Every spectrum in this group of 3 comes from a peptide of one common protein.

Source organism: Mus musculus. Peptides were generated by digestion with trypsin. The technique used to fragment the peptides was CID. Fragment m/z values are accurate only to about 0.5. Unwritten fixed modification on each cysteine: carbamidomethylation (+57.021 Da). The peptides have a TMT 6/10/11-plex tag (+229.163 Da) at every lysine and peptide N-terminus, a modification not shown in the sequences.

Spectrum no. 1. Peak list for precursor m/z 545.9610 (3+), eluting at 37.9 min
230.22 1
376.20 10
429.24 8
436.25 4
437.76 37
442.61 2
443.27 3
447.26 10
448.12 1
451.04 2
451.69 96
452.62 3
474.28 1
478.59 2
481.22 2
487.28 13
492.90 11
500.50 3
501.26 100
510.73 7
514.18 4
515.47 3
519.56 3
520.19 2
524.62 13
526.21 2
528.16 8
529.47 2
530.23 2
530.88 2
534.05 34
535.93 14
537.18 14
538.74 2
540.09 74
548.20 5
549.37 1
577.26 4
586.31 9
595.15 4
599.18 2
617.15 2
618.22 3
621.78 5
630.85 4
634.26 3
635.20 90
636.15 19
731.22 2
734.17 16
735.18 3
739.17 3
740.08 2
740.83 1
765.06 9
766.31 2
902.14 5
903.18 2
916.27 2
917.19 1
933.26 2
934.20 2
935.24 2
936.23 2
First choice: FCNNHVSTAK
ID confidence: 99%
Peak identities:
m/z 501.26: b6²⁺
m/z 451.69: b5²⁺
m/z 635.20: y4
m/z 540.09: precursor-H2O³⁺
m/z 636.15: y4 iso1
m/z 734.17: y5
m/z 537.18: b2
m/z 492.90: y7²⁺ or b6-NH3²⁺
m/z 376.20: y1
m/z 447.26: y2
m/z 586.31: b8-H2O²⁺
m/z 765.06: b4
m/z 429.24: y2-H2O
m/z 548.20: y3
m/z 902.14: b5
m/z 595.15: b8²⁺
m/z 436.25: y6²⁺
m/z 735.18: y5 iso1
m/z 618.22: y4-NH3
m/z 617.15: y4-H2O
m/z 903.18: b5 iso1
m/z 549.37: y3 iso1
m/z 448.12: y2 iso1

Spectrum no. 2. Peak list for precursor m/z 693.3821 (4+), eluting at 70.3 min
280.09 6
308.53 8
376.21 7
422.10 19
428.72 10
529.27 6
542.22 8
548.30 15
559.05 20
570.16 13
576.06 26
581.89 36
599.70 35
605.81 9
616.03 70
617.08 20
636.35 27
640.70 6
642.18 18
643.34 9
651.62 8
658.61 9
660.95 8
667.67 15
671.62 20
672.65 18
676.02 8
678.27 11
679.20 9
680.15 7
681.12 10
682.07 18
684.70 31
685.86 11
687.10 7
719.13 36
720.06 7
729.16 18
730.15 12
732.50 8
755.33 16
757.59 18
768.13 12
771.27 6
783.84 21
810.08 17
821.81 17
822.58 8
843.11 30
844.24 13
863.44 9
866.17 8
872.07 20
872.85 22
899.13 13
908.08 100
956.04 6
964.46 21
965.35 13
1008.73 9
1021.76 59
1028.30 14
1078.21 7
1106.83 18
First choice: IWILTGDKQETAINIGHSCR
ID confidence: 99%
Peak identities:
m/z 908.08: b12²⁺
m/z 616.03: y5
m/z 1021.76: b14²⁺
m/z 581.89: y13³⁺
m/z 843.11: y7
m/z 872.85: b11²⁺
m/z 783.84: b17³⁺
m/z 964.46: b13²⁺
m/z 559.05: y4
m/z 617.08: y5 iso1
m/z 872.07: y13²⁺
m/z 422.10: y3 or y7²⁺
m/z 1106.83: b16²⁺
m/z 642.18: b3
m/z 729.16: y6
m/z 757.59: b9²⁺
m/z 821.81: b10²⁺
m/z 810.08: y19³⁺
m/z 755.33: b4
m/z 1028.30: b7
m/z 844.24: y7 iso1
m/z 643.34: b3 iso1
m/z 1008.73: y16²⁺
m/z 866.17: b19³⁺
m/z 308.53: y5²⁺
m/z 1078.21: b15²⁺
m/z 529.27: b2
m/z 280.09: y4²⁺

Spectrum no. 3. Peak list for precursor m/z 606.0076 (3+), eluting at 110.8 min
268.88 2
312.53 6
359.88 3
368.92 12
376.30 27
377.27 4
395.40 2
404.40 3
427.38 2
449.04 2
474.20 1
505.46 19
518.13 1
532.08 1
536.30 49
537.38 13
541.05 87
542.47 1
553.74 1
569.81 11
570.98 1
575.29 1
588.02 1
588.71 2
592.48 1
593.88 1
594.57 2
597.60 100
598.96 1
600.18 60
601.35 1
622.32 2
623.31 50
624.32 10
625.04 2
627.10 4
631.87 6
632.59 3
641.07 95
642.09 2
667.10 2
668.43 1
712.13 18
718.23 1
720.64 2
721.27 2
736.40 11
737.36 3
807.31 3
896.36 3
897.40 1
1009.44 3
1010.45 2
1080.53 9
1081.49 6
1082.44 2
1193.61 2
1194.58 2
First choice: QYFLDLALSCK
ID confidence: 99%
Peak identities:
m/z 597.60: b8²⁺
m/z 641.07: b9²⁺
m/z 541.05: b7²⁺
m/z 600.18: precursor-H2O³⁺
m/z 623.31: y3
m/z 536.30: y2
m/z 376.30: y1
m/z 505.46: b6²⁺
m/z 712.13: b10-H2O²⁺
m/z 537.38: y2 iso1
m/z 368.92: y4²⁺
m/z 736.40: y4
m/z 624.32: y3 iso1
m/z 1080.53: b7
m/z 631.87: b9-H2O²⁺
m/z 1081.49: b7 iso1
m/z 377.27: y1 iso1
m/z 404.40: y5²⁺
m/z 737.36: y4 iso1
m/z 807.31: y5
m/z 896.36: b5
m/z 1009.44: b6
m/z 1193.61: b8
m/z 268.88: y2²⁺
m/z 1194.58: b8 iso1
m/z 1010.45: b6 iso1
m/z 897.40: b5 iso1

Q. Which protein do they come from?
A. Phospholipid-transporting ATPase IA (Atp8a1, P70704).

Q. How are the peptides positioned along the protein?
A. FCNNHVSTAK (49-58), IWILTGDKQETAINIGHSCR (681-700), QYFLDLALSCK (759-769).

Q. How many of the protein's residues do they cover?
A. Coverage = 41/1164 residues = 4%.